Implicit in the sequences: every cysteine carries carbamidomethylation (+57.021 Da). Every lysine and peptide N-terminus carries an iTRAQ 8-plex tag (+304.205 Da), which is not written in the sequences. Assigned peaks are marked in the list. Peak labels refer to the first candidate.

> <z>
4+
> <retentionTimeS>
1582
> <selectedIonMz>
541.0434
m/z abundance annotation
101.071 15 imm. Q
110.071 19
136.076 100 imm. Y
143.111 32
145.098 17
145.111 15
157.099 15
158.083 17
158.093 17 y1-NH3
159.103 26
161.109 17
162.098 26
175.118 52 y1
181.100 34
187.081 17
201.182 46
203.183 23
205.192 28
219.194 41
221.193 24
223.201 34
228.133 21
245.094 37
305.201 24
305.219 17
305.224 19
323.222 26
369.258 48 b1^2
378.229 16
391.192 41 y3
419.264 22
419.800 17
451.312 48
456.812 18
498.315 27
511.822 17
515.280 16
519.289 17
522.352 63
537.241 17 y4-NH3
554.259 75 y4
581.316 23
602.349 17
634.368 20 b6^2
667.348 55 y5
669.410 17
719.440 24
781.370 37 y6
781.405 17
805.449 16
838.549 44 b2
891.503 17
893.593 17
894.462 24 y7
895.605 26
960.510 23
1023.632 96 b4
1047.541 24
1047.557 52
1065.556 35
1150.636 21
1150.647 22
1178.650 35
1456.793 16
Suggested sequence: KTGQPM(ox)INLYTDR (very likely)
Modifications: oxidation on M6
Theoretical neutral mass: 2160.1822 Da
Precursor error: -17.4 ppm
Intensity explained: 34%
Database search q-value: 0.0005
Measured neutral mass: 2160.144 Da
Order not fixed by the main ion series: G3-Q4, P5-M6, T11-D12

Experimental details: The biological material was derived from Felis catus. enzyme=trypsin. Instrument: TripleTOF 5600.